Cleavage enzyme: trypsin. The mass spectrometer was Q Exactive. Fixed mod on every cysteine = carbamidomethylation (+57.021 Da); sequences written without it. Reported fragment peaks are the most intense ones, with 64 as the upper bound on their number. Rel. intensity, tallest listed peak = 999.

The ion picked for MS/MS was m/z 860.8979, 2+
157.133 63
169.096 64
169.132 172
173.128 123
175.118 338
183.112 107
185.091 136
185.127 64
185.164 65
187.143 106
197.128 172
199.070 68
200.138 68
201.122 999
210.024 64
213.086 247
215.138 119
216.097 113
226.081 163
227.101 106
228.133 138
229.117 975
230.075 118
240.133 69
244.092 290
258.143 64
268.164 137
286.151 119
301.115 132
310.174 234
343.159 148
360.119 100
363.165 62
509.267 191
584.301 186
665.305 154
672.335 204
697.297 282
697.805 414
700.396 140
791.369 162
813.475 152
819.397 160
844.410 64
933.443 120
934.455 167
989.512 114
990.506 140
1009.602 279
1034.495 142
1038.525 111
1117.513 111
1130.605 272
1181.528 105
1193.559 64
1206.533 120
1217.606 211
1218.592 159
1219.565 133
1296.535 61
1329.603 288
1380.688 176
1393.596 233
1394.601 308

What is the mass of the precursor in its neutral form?
Neutral mass = 2 × (m/z − 1.00728) = 1719.781 Da.

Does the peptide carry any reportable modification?
Yes, it is modified: oxidation on M6.

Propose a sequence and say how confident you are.
1. DLVPDM[Oxidation]TNFYAQYK, 99%

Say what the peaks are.
y2: 310.174
y4: 509.267
y5: 672.335
y6: 819.397
y7: 933.443
y8: 1034.495
y9: 1181.528
y10: 1296.535
y11: 1393.596
y11 2+: 697.297
b2: 229.117
y11-CH4SO: 1329.603
y11-CH4SO 2+: 665.305
b12-NH3: 1394.601
a2: 201.122
int PDM[Oxidation]: 360.119
int TNF: 363.165
y11 2+ isotope: 697.805

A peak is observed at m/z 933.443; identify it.
At m/z 933.443: y7, corresponding to the last 7 residues (NFYAQYK), charge 1+.

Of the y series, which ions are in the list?
y2, y4, y5, y6, y7, y8, y9, y10 and y11.